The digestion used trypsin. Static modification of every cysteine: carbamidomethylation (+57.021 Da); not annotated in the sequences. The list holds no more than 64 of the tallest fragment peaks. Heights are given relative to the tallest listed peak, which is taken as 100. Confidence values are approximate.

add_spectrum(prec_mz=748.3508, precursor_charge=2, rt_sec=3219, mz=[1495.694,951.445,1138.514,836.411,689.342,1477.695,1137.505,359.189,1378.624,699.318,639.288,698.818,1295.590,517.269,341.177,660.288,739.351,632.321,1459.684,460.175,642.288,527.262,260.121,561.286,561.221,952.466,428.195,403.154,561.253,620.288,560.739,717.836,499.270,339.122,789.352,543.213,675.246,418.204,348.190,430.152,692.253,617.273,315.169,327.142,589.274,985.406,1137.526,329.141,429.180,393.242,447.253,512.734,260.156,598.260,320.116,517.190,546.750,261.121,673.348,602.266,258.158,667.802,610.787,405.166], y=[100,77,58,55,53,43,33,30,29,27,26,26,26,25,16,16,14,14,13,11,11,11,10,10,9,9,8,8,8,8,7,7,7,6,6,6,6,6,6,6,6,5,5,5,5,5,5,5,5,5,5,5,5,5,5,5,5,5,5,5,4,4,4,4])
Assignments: 260.121 [internal TGT], 341.177 [b4-H2O], 359.189 [b4], 527.262 [b5-H2O], 560.739 [y10-NH3++], 561.286 [y5], 610.787 [y11-H2O++], 632.321 [y6], 639.288 [y12-H2O++], 642.288 [b6-H2O], 660.288 [b6], 689.342 [y7], 698.818 [y13++], 699.318 [y13++ isotope], 739.351 [precursor-H2O++], 789.352 [b7-H2O], 836.411 [y8], 951.445 [y9], 1137.526 [y10], 1295.590 [y12], 1378.624 [y13-H2O], 1495.694 [precursor]
Possible sequences:
- VTGTWDFGADDALK | confident
Modifications: none | Calculated monoisotopic mass: 1494.6991 Da | Matched intensity: 59% | Observed mass: 1494.687 Da | Order not shown by the fragments: G3-T4, D10-K14